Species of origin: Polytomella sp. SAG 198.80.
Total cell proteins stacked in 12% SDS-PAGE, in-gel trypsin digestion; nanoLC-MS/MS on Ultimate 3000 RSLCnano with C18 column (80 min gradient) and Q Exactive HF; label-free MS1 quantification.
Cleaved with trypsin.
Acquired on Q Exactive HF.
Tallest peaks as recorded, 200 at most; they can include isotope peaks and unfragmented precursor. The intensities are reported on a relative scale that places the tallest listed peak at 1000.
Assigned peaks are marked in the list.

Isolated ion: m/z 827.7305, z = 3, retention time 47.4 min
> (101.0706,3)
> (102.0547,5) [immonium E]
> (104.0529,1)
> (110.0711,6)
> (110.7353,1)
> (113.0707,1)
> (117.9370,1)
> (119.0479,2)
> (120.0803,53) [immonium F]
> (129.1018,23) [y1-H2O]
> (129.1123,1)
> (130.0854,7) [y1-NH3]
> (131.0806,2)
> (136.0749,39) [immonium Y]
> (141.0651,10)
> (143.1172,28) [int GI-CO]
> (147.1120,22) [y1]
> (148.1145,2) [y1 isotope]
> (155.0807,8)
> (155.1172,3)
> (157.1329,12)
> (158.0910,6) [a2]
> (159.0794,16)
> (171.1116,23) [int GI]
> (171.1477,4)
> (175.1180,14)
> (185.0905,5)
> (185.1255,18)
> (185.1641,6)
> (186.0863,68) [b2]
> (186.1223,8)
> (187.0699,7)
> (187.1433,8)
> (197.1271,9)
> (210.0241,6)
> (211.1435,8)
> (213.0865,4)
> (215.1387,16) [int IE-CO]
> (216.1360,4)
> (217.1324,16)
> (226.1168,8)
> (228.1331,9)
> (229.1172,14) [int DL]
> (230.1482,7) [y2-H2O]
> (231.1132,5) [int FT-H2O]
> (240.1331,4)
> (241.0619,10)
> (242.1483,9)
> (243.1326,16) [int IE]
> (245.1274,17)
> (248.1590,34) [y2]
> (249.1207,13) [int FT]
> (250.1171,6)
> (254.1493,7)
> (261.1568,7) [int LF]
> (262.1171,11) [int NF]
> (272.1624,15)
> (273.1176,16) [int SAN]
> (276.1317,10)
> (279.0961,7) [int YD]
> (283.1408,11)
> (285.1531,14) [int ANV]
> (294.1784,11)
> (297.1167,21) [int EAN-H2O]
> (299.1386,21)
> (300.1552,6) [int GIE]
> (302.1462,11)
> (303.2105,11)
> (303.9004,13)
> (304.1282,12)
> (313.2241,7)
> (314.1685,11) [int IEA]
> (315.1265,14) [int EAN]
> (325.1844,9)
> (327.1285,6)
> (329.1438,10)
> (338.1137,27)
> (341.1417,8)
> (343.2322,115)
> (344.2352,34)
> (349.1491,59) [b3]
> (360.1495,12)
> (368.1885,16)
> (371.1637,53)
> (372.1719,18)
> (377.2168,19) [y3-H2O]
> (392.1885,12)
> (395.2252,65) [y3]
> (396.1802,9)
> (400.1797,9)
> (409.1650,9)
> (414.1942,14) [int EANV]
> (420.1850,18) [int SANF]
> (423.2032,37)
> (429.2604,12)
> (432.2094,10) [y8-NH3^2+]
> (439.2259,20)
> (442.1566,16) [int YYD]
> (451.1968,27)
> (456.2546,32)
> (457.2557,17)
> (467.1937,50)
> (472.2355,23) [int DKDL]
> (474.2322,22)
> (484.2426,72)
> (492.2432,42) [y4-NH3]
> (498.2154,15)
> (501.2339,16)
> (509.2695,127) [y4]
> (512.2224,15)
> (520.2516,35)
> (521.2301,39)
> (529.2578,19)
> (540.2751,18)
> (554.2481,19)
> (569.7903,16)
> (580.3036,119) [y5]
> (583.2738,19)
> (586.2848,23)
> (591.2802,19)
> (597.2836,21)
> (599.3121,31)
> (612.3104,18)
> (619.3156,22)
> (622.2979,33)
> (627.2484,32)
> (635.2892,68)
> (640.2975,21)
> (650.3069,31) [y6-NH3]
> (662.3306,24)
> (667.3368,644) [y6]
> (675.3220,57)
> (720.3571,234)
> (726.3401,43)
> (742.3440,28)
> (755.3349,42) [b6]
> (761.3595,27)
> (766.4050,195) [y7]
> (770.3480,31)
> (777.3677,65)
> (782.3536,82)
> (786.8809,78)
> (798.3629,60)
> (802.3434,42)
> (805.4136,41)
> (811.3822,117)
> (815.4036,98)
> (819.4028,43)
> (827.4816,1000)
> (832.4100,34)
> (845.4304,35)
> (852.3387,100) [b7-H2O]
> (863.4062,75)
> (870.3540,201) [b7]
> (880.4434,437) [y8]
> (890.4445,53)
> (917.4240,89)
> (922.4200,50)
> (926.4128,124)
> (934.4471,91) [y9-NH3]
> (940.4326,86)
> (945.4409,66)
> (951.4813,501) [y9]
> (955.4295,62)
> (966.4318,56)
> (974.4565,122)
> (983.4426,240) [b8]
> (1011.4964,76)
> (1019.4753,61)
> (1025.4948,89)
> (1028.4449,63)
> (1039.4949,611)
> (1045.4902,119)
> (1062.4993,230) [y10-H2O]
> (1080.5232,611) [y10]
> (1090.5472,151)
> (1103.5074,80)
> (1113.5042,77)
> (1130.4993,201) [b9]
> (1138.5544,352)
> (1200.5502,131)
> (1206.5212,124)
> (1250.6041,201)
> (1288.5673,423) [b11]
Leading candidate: ANYYDKDLFTGIEANVSANFTK - 0.99
Elemental formula: C112H165N27O37
Error: -6.6 ppm
Intensity explained: 43%
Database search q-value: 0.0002
From protein: Uncharacterized protein (PPAR00522_LOCUS3193, A0A7S0UQX3)
Position in protein: 150-171
Observed mass: 2480.170 Da
Order not shown by the fragments: A1-N2, Y4-K6, T10-G11